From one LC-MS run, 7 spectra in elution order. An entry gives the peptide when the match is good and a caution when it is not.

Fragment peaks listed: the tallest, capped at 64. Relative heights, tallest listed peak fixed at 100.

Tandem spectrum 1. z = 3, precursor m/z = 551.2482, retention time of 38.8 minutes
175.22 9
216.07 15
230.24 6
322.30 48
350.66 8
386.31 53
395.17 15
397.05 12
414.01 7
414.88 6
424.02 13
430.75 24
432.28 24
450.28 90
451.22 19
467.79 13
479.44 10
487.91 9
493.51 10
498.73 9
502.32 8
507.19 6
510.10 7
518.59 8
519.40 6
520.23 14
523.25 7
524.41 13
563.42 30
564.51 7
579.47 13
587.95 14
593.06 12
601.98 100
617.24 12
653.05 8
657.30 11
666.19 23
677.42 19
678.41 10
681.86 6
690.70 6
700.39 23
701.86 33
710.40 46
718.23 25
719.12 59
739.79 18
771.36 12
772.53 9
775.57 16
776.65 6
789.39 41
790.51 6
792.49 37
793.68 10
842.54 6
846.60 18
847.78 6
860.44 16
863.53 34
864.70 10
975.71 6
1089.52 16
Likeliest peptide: SQGGGDDTAAN[+0.9840]NIQFR [65%] or SQGGGDDTAANN[+0.9840]IQFR [30%]
Ions assigned (best match):
- 175.22: y1
- 322.30: y2
- 450.28: y3
- 563.42: y4
- 677.42: y5
- 792.49: y6
- 397.05: y6++
- 863.53: y7
- 467.79: y8++
- 518.59: y9++
- 690.70: y13++
- 719.12: y14++
- 216.07: b2
- 502.32: b6
- 617.24: b7
- 789.39: b9
- 395.17: b9++
- 860.44: b10
- 430.75: b10++
- 1089.52: b12
- 601.98: b13++
- 666.19: b14++
- 653.05: y12-H2O++
- 771.36: b9-H2O
- 386.31: b9-H2O++
- 479.44: b11-H2O++
- 593.06: b13-H2O++
- 432.28: y3-H2O or y7++
- 451.22: y3 isotope
- 564.51: y4 isotope
- 678.41: y5 isotope
- 790.51: b9 isotope
- 793.68: y6 isotope
- 864.70: y7 isotope

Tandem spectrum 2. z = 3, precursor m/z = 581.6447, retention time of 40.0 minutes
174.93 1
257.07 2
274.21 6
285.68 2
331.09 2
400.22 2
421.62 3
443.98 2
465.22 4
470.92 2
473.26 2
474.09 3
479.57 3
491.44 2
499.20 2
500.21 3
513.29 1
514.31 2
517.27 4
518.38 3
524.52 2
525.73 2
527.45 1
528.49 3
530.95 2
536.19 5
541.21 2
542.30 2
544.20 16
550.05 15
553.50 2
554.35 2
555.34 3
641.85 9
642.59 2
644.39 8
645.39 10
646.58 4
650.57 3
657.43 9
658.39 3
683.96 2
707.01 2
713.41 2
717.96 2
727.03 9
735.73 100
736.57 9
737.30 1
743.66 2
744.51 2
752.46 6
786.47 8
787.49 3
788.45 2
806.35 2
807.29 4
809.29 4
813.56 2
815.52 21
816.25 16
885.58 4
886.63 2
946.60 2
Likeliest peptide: IC[+57.0215]GLQTK[+57.0215]VESPQGLR [85%]
Ions assigned:
- 657.43: y6
- 786.47: y7
- 885.58: y8
- 536.19: y9++
- 650.57: y11++
- 735.73: y13++
- 815.52: y14++
- 274.21: b2
- 331.09: b3
- 479.57: b8++
- 555.34: b5-NH3
- 645.39: a6
- 544.20: b9++ or y14+++
- 658.39: y6 isotope
- 787.49: y7 isotope
- 886.63: y8 isotope

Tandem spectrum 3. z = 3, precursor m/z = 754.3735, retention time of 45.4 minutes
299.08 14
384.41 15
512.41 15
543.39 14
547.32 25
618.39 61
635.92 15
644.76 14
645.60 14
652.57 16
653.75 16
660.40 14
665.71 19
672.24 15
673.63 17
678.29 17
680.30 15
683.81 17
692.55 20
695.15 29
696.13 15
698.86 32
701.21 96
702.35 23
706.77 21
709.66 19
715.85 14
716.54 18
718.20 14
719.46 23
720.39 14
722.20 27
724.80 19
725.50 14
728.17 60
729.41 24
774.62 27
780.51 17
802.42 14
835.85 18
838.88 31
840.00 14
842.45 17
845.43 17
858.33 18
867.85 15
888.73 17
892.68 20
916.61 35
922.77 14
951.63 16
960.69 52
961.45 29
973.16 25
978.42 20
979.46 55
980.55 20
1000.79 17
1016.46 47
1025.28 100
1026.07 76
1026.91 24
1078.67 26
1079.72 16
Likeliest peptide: unknown

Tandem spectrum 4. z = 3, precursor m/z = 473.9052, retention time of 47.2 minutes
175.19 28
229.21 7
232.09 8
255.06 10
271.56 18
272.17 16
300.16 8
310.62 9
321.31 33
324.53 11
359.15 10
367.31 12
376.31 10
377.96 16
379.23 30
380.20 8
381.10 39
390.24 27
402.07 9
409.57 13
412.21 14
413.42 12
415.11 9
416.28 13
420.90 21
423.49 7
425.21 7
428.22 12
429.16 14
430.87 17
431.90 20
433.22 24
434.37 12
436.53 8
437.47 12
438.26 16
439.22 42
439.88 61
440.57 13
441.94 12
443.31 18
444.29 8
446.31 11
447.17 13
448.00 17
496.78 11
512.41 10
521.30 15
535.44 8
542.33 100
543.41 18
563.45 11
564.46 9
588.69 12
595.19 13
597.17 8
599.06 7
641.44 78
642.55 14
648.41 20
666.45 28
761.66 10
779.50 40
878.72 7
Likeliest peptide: HN[+0.9840]PTNTIVYFGR [55%] or HNPTN[+0.9840]TIVYFGR [40%]
Ions assigned (best match):
- 175.19: y1
- 232.09: y2
- 379.23: y3
- 542.33: y4
- 641.44: y5
- 321.31: y5++
- 377.96: y6++
- 428.22: y7++
- 666.45: b6
- 779.50: b7
- 390.24: b7++
- 439.88: b8++
- 521.30: b9++
- 433.22: b4-H2O
- 380.20: y3 isotope
- 543.41: y4 isotope
- 642.55: y5 isotope

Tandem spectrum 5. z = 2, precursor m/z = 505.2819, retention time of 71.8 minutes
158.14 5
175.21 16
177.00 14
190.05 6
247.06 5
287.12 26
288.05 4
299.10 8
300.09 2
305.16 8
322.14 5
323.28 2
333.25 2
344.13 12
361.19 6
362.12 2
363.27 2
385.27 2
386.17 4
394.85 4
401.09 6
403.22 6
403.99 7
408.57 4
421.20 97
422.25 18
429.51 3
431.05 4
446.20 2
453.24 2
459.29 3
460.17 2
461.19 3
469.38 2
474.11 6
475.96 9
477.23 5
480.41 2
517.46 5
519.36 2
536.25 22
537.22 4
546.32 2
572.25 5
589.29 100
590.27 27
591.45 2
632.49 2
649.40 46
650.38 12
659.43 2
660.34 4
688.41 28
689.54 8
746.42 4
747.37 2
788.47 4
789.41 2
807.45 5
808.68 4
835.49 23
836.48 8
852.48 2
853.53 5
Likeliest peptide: [+57.0215]-FRIDVFR [90%]
Ions assigned:
- 175.21: y1
- 322.14: y2
- 421.20: y3
- 536.25: y4
- 649.40: y5
- 361.19: b2
- 589.29: b4
- 688.41: b5
- 835.49: b6
- 158.14: y1-NH3
- 305.16: y2-NH3
- 788.47: y6-NH3
- 344.13: b2-NH3
- 572.25: b4-NH3
- 177.00: a1
- 446.20: a3
- 660.34: a5
- 807.45: a6
- 422.25: y3 isotope
- 537.22: y4 isotope
- 590.27: b4 isotope
- 650.38: y5 isotope
- 689.54: b5 isotope
- 789.41: y6-NH3 isotope
- 836.48: b6 isotope

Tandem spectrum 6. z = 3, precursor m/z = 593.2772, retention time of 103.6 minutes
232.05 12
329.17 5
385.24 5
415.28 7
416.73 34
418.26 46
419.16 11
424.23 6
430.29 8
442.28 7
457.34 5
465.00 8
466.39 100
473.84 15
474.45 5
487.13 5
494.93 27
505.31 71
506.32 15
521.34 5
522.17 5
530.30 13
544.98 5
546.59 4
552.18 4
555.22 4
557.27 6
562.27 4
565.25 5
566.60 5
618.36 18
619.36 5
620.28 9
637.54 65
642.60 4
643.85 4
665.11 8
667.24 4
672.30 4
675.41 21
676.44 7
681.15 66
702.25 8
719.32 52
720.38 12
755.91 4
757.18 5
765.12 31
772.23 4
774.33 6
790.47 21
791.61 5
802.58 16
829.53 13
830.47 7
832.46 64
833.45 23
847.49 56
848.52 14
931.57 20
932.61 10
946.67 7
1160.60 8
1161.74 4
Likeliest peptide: C[+57.0215]SD[+57.0215]EAVLVGDGLSWGR [30%] or C[+57.0215]SDE[+57.0215]AVLVGDGLSWGR [25%] or [+57.0215]-C[+57.0215]SDEAVLVGDGLSWGR [5%]
Ions assigned (best match):
- 232.05: y2
- 418.26: y3
- 505.31: y4
- 618.36: y5
- 675.41: y6
- 790.47: y7
- 847.49: y8
- 424.23: y8++
- 946.67: y9
- 473.84: y9++
- 530.30: y10++
- 620.28: b5
- 719.32: b6
- 832.46: b7
- 416.73: b7++
- 931.57: b8
- 466.39: b8++
- 494.93: b9++
- 1160.60: b11
- 637.54: b12++
- 681.15: b13++
- 802.58: b15++
- 415.28: y8-H2O++
- 465.00: y9-H2O++
- 702.25: b6-NH3
- 457.34: b8-H2O++
- 765.12: b14-H2O++
- 419.16: y3 isotope
- 506.32: y4 isotope
- 619.36: y5 isotope
- 676.44: y6 isotope
- 720.38: b6 isotope
- 791.61: y7 isotope
- 833.45: b7 isotope
- 848.52: y8 isotope
- 932.61: b8 isotope
- 1161.74: b11 isotope

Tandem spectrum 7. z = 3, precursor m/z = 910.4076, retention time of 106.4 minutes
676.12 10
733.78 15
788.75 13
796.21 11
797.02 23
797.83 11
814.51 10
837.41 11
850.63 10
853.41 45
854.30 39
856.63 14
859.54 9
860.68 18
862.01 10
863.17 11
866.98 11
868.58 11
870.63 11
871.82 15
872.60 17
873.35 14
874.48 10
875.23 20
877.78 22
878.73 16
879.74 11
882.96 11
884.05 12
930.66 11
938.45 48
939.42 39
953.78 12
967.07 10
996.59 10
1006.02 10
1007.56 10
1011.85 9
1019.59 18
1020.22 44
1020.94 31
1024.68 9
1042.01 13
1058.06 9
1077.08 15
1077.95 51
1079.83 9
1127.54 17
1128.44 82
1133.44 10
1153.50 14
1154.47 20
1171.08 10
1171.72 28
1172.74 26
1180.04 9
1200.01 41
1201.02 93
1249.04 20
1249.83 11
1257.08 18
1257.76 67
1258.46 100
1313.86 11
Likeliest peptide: NTDGSTDYGILQINSRWWC[+57.0215]N[+0.9840]DGR [70%] or NTDGSTDYGILQIN[+0.9840]SRWWC[+57.0215]NDGR [15%] or NTDGSTDYGILQ[+0.9840]INSRWWC[+57.0215]NDGR [10%]
Ions assigned (best match):
- 797.02: y12++
- 853.41: y13++
- 938.45: y15++
- 1020.22: y16++
- 1077.95: y17++
- 1128.44: y18++
- 1171.72: y19++
- 1200.01: y20++
- 1257.76: y21++
- 868.58: b16++

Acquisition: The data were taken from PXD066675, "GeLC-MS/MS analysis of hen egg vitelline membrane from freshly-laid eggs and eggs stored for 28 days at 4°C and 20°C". Sample from Gallus gallus. The study asks how the proteome of the hen egg vitelline membrane changes during 28 days of egg storage at 4 °C and at 20 °C. Membranes from freshly laid eggs and from stored eggs were pooled (six pools of four eggs per condition) and analysed by label-free GeLC-MS/MS in technical triplicate. Sample details: strain: Lohmann Tradition laying hens; material: egg vitelline membrane; time: 0 days (freshly laid); treatment: none (freshly laid). Digestion was done with trypsin. The data come from LTQ Orbitrap Velos. Fragment m/z values are accurate only to about 0.5.